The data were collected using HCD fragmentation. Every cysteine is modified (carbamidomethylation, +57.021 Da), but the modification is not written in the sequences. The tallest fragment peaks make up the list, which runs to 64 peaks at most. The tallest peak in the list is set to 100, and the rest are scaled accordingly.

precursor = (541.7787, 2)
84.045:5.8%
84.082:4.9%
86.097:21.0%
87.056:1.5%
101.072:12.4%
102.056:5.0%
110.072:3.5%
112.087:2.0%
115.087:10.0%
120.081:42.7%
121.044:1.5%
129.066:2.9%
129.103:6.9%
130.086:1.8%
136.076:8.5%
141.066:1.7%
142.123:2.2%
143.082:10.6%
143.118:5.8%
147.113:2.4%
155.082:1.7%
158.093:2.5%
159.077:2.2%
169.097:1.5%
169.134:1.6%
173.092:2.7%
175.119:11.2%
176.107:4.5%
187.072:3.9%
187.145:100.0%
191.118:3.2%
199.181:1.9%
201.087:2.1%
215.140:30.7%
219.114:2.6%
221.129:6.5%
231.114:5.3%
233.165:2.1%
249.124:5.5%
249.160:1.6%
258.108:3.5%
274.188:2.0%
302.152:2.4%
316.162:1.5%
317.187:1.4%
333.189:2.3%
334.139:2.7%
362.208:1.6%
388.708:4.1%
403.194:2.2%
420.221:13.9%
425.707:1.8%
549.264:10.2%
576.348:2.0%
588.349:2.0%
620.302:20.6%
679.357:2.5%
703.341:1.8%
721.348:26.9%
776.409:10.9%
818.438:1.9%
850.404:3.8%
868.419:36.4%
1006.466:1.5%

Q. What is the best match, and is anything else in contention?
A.
  TLFTAESGTR - firm, 99%

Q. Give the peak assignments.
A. [(187.145, "a2"), (120.081, "immonium F"), (868.419, "y8"), (215.140, "b2"), (721.348, "y7"), (86.097, "immonium L/I"), (620.302, "y6"), (420.221, "y4"), (175.119, "y1"), (549.264, "y5"), (221.129, "internal-FT-CO"), (84.045, "immonium E-H2O"), (249.124, "internal-FT"), (231.114, "internal-FT-H2O"), (102.056, "immonium E"), (850.404, "y8-H2O"), (173.092, "internal-TA"), (158.093, "y1-NH3"), (333.189, "y3"), (159.077, "internal-GT"), (403.194, "y4-NH3"), (201.087, "internal-AE"), (112.087, "immonium R-NH3"), (425.707, "y8-H2O^2+"), (703.341, "y7-H2O"), (141.066, "internal-GT-H2O"), (155.082, "internal-TA-H2O"), (362.208, "b3"), (316.162, "y3-NH3")]

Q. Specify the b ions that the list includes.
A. b2 and b3.

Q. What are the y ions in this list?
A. y1, y3, y4, y5, y6, y7 and y8.

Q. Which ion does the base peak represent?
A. The peak at m/z 187.145 is the ion a2, which here means the first 2 residues (TL), charge 1+, minus CO.